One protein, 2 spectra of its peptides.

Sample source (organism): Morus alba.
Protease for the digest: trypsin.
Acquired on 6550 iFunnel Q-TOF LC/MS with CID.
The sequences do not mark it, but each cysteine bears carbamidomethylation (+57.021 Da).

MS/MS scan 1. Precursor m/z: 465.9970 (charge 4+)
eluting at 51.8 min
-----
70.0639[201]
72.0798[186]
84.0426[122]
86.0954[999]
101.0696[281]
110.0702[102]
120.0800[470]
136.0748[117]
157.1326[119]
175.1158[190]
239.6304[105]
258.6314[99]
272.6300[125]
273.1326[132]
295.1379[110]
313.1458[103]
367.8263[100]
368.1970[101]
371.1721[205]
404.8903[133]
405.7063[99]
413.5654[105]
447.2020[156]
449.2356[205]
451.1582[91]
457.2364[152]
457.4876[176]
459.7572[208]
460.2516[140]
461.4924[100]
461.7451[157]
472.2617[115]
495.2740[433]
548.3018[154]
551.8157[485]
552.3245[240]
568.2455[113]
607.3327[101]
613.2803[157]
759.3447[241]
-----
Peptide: KGCTPSQLALAWVHHR (confidence 99%)
Ions assigned: imm. P = 70.06; imm. V = 72.08; imm. L/I = 86.10; imm. Q = 101.07; imm. H = 110.07; y1 = 175.12; b5 2+ = 272.63; b7-H2O 2+ = 371.17; b4 = 447.20; y3 = 449.24; y7 2+ = 459.76; p-H2O 4+ = 461.49; p-NH3 4+ = 461.75; y12 3+ = 472.26; y8 2+ = 495.27; y4 = 548.30; y9 2+ = 551.82; y10-NH3 2+ = 607.33; b6-H2O = 613.28; b7 = 759.34

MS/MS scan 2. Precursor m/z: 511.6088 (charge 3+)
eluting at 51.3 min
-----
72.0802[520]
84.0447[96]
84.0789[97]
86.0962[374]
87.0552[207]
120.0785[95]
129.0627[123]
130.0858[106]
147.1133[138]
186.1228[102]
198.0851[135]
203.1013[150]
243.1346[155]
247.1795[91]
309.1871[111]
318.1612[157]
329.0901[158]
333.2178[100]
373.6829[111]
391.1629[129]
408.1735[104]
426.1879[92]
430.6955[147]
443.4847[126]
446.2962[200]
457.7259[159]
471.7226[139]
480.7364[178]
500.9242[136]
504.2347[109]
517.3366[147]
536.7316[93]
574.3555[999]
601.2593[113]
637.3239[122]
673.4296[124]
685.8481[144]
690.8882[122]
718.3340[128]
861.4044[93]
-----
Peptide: IENFNQNVGALSVK (confidence 99%)
Ions assigned: imm. V = 72.08; imm. E-H2O = 84.04; imm. L/I = 86.10; imm. N = 87.06; imm. F = 120.08; y1-NH3 = 130.09; y1 = 147.11; b2 = 243.13; y3 = 333.22; internal-ENF = 391.16; y4 = 446.30; y5 = 517.34; y6 = 574.36; b5-NH3 = 601.26; y12-NH3 2+ = 637.32; y7 = 673.43

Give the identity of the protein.
NADP-dependent oxidoreductase domain-containing protein (L484_022319, W9QJ44, Morus notabilis).

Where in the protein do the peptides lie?
KGCTPSQLALAWVHHR (261-276), IENFNQNVGALSVK (289-302).

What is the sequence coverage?
Covered residues: 30/344 (9%).